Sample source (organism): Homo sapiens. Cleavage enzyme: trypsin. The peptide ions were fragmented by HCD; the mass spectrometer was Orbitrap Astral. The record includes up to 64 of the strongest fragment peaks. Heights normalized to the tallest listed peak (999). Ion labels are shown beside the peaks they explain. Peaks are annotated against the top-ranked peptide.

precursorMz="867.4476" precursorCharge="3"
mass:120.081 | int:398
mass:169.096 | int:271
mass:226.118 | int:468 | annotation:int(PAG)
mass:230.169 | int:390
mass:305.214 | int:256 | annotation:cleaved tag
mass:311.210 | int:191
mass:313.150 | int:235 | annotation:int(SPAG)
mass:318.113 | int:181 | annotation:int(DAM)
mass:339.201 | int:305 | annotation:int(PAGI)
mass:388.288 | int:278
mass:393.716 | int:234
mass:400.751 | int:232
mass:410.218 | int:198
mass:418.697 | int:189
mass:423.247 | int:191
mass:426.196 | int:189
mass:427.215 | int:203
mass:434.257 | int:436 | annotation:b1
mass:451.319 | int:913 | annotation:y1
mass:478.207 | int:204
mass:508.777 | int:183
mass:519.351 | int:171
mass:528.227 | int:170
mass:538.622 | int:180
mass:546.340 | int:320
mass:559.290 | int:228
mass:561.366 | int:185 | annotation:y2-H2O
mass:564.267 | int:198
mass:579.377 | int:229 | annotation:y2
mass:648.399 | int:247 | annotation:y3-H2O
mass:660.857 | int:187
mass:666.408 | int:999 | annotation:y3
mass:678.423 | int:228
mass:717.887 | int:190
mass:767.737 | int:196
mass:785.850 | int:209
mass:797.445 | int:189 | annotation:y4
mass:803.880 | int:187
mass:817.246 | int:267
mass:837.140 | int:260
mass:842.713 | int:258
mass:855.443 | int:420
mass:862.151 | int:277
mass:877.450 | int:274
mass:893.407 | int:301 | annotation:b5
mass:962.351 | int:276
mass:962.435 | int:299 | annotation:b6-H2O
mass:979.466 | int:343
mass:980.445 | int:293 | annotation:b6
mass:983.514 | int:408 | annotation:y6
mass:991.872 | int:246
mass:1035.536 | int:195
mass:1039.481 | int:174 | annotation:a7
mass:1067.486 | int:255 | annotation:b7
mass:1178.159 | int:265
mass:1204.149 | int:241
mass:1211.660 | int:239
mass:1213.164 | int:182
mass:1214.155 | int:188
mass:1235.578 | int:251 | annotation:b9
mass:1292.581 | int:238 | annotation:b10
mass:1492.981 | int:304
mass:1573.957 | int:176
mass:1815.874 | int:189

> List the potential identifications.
{"[+304.2071]-EANNC[+57.0215]SSPAGILVDAMSQK[+304.2071]": 0.99}

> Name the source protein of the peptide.
Signal transducer and activator of transcription 5A (STAT5A, P42229), residues 122 to 140.

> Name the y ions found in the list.
y1, y2, y3, y4 and y6.

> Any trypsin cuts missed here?
No.